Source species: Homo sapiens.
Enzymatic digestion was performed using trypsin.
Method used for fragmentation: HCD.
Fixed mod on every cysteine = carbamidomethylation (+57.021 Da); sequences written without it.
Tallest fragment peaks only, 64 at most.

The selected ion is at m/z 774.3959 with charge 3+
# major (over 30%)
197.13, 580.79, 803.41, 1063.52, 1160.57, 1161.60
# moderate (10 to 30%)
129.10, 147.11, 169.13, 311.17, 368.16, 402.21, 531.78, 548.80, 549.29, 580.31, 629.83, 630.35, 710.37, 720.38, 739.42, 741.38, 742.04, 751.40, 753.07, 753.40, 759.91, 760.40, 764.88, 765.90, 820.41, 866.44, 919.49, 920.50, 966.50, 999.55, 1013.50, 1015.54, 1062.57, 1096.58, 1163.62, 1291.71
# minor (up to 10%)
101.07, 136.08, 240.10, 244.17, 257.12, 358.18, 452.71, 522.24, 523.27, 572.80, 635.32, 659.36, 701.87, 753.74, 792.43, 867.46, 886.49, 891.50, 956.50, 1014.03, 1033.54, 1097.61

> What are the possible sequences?
VPVNWSHVNKPPYPALGGNM(ox)K - almost certain, 99%

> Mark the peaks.
147.11,y1 +K
522.24,y5
635.32,y6 +L
803.41,y8 +PA
402.21,y8²⁺
1063.52,y10 +PY
1160.57,y11 +P
580.79,y11²⁺
701.87,y13²⁺ +NK
751.40,y14²⁺ +V
1013.50,y18²⁺
741.38,y20³⁺ +PV
197.13,b2 +VP
820.41,b7
919.49,b8 +V
1033.54,b9 +N
1161.60,b10 +K
629.83,b11²⁺ +P
759.91,b13²⁺ +PY
129.10,y1-H2O
1096.58,y11-CH4SO
548.80,y11-CH4SO²⁺
572.80,b10-NH3²⁺
169.13,a2
753.07,precursor-CH4SO³⁺
311.17,internal-PVN
358.18,internal-PPY
136.08,Imm-Y
753.40,precursor-CH4SO³⁺ M+1